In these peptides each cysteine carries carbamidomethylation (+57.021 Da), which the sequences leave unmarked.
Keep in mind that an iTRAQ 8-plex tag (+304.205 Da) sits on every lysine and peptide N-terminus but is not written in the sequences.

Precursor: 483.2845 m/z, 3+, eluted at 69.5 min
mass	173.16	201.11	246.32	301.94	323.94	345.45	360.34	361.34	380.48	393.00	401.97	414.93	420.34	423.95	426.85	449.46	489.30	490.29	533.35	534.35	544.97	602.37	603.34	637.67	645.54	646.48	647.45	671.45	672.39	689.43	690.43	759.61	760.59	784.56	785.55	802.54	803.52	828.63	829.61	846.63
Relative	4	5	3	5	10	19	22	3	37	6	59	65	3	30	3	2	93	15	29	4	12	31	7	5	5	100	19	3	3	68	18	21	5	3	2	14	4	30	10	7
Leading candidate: DLIISIENAR (0.99)
Theoretical neutral mass: 1446.8349 Da | Error: -2.2 ppm | Explained intensity: 91% | Bonds covered: 9 of 9 | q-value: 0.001 | From protein: H(+)/Cl(-) exchange transporter 5 (Clcn5, P51796) | Observed mass: 1446.832 Da
Explained peaks:
246.32 y2 +AR
360.34 y3 +N
489.30 y4 +E
602.37 y5 +I
301.94 y5++
689.43 y6 +S
345.45 y6++
802.54 y7 +I
401.97 y7++
420.34 b1 +D
533.35 b2 +L
646.48 b3 +I
323.94 b3++
759.61 b4 +I
380.48 b4++
846.63 b5 +S
423.95 b5++
544.97 b7++ +IE
637.67 b9++ +NA
671.45 y6-H2O
784.56 y7-H2O
449.46 y8-H2O++
414.93 b5-H2O++
361.34 y3 isotope
490.29 y4 isotope
534.35 b2 isotope
603.34 y5 isotope
647.45 b3 isotope
690.43 y6 isotope
760.59 b4 isotope
803.52 y7 isotope

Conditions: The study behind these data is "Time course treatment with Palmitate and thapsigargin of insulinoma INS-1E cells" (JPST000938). The material is from Rattus rattus. Sample details: material: INS-1E insulinoma cells; strain: INS-1E. Digested with trypsin. Recorded with CID fragmentation (instrument: LTQ Orbitrap Velos). Low-resolution MS/MS; allow 0.5 m/z on fragment masses.